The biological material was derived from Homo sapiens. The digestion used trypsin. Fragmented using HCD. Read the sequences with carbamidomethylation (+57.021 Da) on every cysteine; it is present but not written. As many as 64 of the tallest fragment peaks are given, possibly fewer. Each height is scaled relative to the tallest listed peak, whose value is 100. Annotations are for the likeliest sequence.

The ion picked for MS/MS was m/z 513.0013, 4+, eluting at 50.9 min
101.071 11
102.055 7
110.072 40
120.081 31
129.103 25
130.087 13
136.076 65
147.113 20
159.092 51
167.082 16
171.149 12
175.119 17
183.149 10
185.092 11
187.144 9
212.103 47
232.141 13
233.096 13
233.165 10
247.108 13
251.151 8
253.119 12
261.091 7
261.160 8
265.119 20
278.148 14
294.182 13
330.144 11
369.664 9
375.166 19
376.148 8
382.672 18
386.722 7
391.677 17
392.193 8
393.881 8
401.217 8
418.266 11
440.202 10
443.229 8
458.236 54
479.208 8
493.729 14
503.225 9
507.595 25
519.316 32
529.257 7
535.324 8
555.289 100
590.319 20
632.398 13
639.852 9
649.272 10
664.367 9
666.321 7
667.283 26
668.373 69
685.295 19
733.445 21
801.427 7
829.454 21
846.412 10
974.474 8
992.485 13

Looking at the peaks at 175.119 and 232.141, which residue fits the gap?
A gap of 57.022 fits glycine (G), residue mass 57.021.

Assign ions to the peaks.
175.119 y(1)
232.141 y(2)
458.236 y(4)
555.289 y(5)
278.148 y(5) 2+
846.412 y(7)
529.257 y(9) 2+
685.295 b(6)
391.677 b(7) 2+
440.202 b(8) 2+
992.485 b(9)
666.321 y(6)-NH3
667.283 b(6)-H2O
382.672 b(7)-H2O 2+
974.474 b(9)-H2O
102.055 a(1)
375.166 internal-PNY
503.225 internal-PNYQ
101.071 imm Q
110.072 imm H
136.076 imm Y

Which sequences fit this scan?
#1 EGPHYTPPIPNYQPPEGR: firm, 99%